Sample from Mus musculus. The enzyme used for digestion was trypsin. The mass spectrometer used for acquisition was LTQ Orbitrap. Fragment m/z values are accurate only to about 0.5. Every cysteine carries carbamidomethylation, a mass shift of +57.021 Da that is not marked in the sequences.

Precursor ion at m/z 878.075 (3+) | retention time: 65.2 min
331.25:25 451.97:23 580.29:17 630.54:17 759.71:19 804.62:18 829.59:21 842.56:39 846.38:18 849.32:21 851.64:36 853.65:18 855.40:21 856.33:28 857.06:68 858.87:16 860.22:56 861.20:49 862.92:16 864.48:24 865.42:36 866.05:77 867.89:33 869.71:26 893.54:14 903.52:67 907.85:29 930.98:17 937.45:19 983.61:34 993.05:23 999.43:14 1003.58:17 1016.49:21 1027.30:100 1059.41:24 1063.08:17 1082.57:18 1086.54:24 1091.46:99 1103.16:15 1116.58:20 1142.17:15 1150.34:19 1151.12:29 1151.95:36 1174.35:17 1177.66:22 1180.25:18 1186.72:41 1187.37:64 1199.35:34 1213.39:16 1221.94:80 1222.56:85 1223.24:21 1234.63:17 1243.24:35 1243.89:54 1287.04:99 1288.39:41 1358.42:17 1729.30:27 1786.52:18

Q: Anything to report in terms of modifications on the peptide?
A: Modified: yes (acetylation on the N-terminus and oxidation on M1).

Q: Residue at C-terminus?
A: It is lysine (K).

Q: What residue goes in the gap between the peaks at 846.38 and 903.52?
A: The residue mass of glycine (G) is 57.02, which matches the gap of 57.14.

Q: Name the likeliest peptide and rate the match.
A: (+42.01)-M(+15.99)DFQSCLYAIAEELGSEDLAALK, very high

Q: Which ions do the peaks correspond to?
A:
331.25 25 y3
451.97 23 b3
580.29 17 b4
630.54 17 y6
759.71 19 ?
804.62 18 ?
829.59 21 ?
842.56 39 ?
846.38 18 y8
849.32 21 ?
851.64 36 ?
853.65 18 ?
855.40 21 ?
856.33 28 b14-18^2
857.06 68 ?
858.87 16 ?
860.22 56 ?
861.20 49 ?
862.92 16 ?
864.48 24 ?
865.42 36 b14^2
866.05 77 ?
867.89 33 ?
869.71 26 ?
893.54 14 ?
903.52 67 y9
907.85 29 ?
930.98 17 ?
937.45 19 b16^2
983.61 34 y18^2
993.05 23 b17-18^2
999.43 14 ?
1003.58 17 ?
1016.49 21 y10
1027.30 100 y19^2
1059.41 24 b18^2
1063.08 17 ?
1082.57 18 ?
1086.54 24 ?
1091.46 99 y20^2
1103.16 15 ?
1116.58 20 ?
1142.17 15 ?
1150.34 19 ?
1151.12 29 ?
1151.95 36 b20^2
1174.35 17 b9
1177.66 22 ?
1180.25 18 ?
1186.72 41 ?
1187.37 64 b21^2
1199.35 34 ?
1213.39 16 ?
1221.94 80 ?
1222.56 85 y22^2
1223.24 21 ?
1234.63 17 b22-18^2
1243.24 35 ?
1243.89 54 b22^2
1287.04 99 ?
1288.39 41 ?
1358.42 17 b11
1729.30 27 ?
1786.52 18 ?

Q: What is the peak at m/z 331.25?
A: The ion observed at m/z 331.25 is y3. It represents the last 3 residues (ALK), charge 1+.

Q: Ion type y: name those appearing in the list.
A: y3, y6, y8, y9, y10, y18, y19, y20 and y22.